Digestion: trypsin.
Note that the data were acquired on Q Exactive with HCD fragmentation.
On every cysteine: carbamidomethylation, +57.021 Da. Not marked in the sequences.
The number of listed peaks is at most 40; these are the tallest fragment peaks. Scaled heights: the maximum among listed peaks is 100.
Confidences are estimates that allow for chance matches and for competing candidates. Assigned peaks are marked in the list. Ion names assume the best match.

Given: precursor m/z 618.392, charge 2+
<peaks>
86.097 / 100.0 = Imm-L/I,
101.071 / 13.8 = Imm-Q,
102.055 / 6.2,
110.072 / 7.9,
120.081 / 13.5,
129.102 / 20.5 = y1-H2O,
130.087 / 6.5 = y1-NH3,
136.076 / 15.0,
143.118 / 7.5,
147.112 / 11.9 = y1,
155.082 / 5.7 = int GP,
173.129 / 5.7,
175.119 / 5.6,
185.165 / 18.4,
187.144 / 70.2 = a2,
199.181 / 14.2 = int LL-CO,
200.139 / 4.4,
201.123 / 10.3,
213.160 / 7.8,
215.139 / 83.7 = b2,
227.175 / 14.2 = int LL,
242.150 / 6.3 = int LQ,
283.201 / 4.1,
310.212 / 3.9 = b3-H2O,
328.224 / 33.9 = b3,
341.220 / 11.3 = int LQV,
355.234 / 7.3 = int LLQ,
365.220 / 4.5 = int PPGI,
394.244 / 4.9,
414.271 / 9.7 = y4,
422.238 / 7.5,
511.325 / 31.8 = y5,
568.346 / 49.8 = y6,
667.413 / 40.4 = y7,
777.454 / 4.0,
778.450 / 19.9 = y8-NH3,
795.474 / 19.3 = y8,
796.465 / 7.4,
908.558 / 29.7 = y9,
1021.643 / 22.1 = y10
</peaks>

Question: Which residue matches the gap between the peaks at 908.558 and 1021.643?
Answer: The spacing comes out at 113.085. That corresponds to leucine or isoleucine (L/I), residue mass 113.084.

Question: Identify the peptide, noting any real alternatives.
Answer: TLLLQVGPPGIK
How sure: firm
Alternative assignments: none close

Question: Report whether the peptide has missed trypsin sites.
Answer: None present.

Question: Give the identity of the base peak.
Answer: The ion Imm-L/I accounts for m/z 86.097: the immonium ion of leucine or isoleucine.

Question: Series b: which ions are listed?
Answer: b2 and b3.

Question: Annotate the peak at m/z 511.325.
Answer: The peak at m/z 511.325 is the ion y5, which here means the last 5 residues (PPGIK), charge 1+.